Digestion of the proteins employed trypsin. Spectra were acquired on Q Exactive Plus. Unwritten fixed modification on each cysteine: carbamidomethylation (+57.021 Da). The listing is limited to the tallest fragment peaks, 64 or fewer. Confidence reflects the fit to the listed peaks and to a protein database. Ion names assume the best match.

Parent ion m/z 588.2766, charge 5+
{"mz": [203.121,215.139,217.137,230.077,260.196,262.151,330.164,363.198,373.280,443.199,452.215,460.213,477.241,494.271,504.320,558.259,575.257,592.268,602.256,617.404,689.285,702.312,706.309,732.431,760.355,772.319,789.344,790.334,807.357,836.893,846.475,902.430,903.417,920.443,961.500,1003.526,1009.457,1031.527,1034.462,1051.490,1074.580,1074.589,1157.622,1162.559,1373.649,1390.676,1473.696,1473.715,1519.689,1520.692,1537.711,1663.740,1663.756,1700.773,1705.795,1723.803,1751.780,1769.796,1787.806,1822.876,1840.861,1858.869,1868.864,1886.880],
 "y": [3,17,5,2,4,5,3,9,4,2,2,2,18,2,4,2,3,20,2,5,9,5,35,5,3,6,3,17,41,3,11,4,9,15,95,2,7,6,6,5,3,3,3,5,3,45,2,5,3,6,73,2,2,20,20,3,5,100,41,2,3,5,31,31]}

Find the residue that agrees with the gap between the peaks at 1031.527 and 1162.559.
Subtraction gives 131.032, which matches the residue mass of methionine (M) (131.040).

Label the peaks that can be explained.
{"b_15-H2O": 1769.796, "b_13": 1537.711, "b_12": 1390.676, "y_7": 807.357, "b_15": 1787.806, "y_6": 706.309, "b_16": 1886.880, "b_16-H2O": 1868.864, "b_14": 1700.773, "y_5": 592.268, "y_4": 477.241, "internal LT": 215.139, "y_7-NH3": 790.334, "y_8": 920.443, "y_3": 363.198, "y_6-NH3": 689.285, "y_8-NH3": 903.417, "b_17²⁺": 1009.457, "b_9": 1031.527, "b_13-NH3": 1520.692, "y_9-NH3": 1034.462, "b_13-CH4SO": 1473.715, "b_10": 1162.559, "a_16": 1858.869, "y_2": 262.151, "y_9": 1051.490, "y_8-H2O": 902.430, "b_12-NH3": 1373.649, "b_13-H2O": 1519.689, "y_7-H2O": 789.344, "b_15-CH4SO": 1723.803, "b_13-H2O²⁺": 760.355, "a_9": 1003.526, "b_4": 494.271, "internal ND": 230.077, "y_8-NH3²⁺": 452.215, "b_16-CH4SO": 1822.876, "y_4-NH3": 460.213}

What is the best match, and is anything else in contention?
KLHDELTGHMLDM[Oxidation]YSVMLTNDNTSR
Confidence: 95%
Next best: KLHDELTGHM[Oxidation]LDMYSVMLTNDNTSR (5%)
The site of the modification is ambiguous.

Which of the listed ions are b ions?
b4, b9, b10, b12, b13, b14, b15, b16 and b17.

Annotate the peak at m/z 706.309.
The peak at m/z 706.309 is y_6: the last 6 residues (NDNTSR), charge 1+.

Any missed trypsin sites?
Missed cleavages: 1; C-terminal to K1.

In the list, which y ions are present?
y2, y3, y4, y5, y6, y7, y8 and y9.